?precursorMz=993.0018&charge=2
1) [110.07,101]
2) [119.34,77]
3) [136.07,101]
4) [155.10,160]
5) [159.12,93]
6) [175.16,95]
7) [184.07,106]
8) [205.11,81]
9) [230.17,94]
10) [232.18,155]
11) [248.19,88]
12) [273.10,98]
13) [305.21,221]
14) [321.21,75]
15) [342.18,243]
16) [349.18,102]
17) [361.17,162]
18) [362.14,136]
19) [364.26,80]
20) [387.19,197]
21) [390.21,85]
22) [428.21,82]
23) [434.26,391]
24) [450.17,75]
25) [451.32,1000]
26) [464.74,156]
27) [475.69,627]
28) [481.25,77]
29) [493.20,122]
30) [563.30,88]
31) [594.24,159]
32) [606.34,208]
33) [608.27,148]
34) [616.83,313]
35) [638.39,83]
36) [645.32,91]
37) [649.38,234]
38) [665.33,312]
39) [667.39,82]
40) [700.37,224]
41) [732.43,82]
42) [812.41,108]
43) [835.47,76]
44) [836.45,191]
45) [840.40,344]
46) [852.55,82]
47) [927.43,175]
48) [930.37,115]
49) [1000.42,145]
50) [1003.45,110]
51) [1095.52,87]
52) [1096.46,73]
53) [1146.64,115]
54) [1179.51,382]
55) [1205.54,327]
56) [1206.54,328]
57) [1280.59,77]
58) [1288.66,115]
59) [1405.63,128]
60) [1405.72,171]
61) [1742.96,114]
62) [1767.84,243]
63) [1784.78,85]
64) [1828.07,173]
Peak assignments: 136.07 (Imm-Y); 434.26 (b1+); 451.32 (y1+); 563.30 (b2+); 649.38 (y3-H2O+); 667.39 (y3+); 812.41 (a5+); 840.40 (b5+); 927.43 (b6+); 1205.54 (b8+); 1206.54 (b8+ M+1); 1405.63 (b10+)
Call: [TMTpro]-EEGGYSYDISEK[TMTpro]
Match probability: 99%
Chemical formula: C75[13C]14H135N15[15N]4O31 | Calculated mass: 1983.9922 Da | Mass error: -1.6 ppm | Explained intensity: 30% | Bond coverage: 8 of 11 | Organism: Homo sapiens | Termini: one end was not made by the enzyme

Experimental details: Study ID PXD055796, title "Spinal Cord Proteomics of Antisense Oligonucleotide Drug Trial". This sample is of Homo sapiens origin. Sample details: run type: fraction series; material: spinal cord tissue; extract: high-pH reversed-phase peptide fraction; fraction: 43. enzyme=trypsin. Which instrument and fragmentation? Orbitrap Astral and HCD.